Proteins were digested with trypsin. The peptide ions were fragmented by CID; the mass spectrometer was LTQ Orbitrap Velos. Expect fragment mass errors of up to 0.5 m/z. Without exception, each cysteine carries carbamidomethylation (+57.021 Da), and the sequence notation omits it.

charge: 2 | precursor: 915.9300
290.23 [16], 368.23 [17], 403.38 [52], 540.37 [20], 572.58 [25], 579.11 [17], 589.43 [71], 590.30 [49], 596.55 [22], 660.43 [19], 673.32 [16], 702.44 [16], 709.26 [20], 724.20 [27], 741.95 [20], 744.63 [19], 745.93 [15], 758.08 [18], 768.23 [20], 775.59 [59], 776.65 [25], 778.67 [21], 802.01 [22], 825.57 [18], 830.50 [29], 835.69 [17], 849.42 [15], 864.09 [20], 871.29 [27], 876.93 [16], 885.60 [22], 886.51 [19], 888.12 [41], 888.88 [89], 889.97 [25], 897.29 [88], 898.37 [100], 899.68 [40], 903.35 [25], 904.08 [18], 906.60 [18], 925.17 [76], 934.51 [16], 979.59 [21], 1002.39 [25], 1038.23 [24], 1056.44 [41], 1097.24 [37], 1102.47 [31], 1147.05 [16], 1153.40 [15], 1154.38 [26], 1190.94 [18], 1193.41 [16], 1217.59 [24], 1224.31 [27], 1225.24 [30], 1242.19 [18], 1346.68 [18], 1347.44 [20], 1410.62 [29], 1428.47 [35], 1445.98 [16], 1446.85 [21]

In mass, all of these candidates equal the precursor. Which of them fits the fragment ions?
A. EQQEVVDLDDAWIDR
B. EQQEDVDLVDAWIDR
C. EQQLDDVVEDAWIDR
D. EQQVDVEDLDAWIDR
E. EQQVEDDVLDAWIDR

Result: E, EQQVEDDVLDAWIDR.

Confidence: near certain
Fragment ions: 290.23 (y(2)), 368.23 (b(3)-H2O), 403.38 (y(3)), 589.43 (y(4)), 660.43 (y(5)), 775.59 (y(6)), 776.65 (y(6) isotope), 1056.44 (b(9)), 1102.47 (y(9)), 1153.40 (b(10)-H2O), 1217.59 (y(10)), 1346.68 (y(11)), 1410.62 (b(12)-H2O), 1428.47 (b(12))